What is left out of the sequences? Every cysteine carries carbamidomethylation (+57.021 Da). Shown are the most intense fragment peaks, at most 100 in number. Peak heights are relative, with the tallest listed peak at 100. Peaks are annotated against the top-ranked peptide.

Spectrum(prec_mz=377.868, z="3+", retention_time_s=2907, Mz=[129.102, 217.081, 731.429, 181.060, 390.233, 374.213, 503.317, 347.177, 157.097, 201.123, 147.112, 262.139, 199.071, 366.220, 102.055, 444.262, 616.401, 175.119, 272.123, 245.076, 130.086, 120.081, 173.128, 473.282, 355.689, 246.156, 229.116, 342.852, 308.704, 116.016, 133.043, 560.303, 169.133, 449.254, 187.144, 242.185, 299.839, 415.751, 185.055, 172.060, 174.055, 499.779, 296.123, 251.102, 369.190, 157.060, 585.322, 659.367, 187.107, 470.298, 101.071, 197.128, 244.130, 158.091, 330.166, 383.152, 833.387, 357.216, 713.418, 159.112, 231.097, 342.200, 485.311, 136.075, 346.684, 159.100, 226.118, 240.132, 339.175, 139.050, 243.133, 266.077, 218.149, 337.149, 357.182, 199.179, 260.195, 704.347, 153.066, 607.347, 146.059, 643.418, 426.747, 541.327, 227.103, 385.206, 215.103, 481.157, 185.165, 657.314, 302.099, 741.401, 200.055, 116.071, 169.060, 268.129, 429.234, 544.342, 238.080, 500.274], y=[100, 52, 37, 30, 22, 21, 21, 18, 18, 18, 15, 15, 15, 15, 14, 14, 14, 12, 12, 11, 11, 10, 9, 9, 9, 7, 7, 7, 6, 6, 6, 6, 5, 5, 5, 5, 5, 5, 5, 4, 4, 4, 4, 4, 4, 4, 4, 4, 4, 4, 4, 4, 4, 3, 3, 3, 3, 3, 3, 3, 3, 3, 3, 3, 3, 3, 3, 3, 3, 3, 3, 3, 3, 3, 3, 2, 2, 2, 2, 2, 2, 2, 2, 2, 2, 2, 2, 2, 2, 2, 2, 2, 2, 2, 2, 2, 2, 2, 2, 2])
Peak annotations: y1 = 147.112 | y2 = 262.139 | y3 = 390.233 | y4 = 503.317 | y5 = 616.401 | y5^2 = 308.704 | y6 = 731.429 | y6^2 = 366.220 | y7^2 = 415.751 | y8^2 = 444.262 | b2 = 245.076 | b3 = 302.099 | y1-H2O = 129.102 | y1-NH3 = 130.086 | y2-H2O = 244.130 | y3-NH3^2 = 187.107 | y4-H2O = 485.311 | y6-H2O = 713.418 | y6-H2O^2 = 357.216 | y9-H2O^2 = 499.779 | y9-NH3^2 = 500.274 | b4-H2O = 383.152 | a2 = 217.081 | internal GVD = 272.123 | internal DLL = 342.200 | internal GVDL = 385.206 | internal DLLK = 470.298 | immonium E = 102.055
Sequence: DEGVDLLKDK
Estimated confidence: 99%
Mods: none; Elemental formula: C48H82N12O19; Calculated monoisotopic mass: 1130.5819 Da; Intensity explained: 52%; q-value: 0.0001; Measured neutral mass: 1130.582 Da

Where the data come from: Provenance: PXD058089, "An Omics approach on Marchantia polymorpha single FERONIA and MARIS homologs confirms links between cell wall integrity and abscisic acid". The analysed material came from Marchantia polymorpha. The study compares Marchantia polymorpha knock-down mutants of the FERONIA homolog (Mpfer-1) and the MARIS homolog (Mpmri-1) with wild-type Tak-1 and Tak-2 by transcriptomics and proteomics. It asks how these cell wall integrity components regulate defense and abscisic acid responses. The sample: run type: fraction series; material: thallus with rhizoids; pooled conditions: Tak-1, Tak-2, Mpfer-1, Mpmri-1; extract: strong cation exchange fractionation; fraction: SCX fraction 5. Proteins were proteolysed with trypsin. How were the spectra acquired? On Q Exactive Plus, using HCD.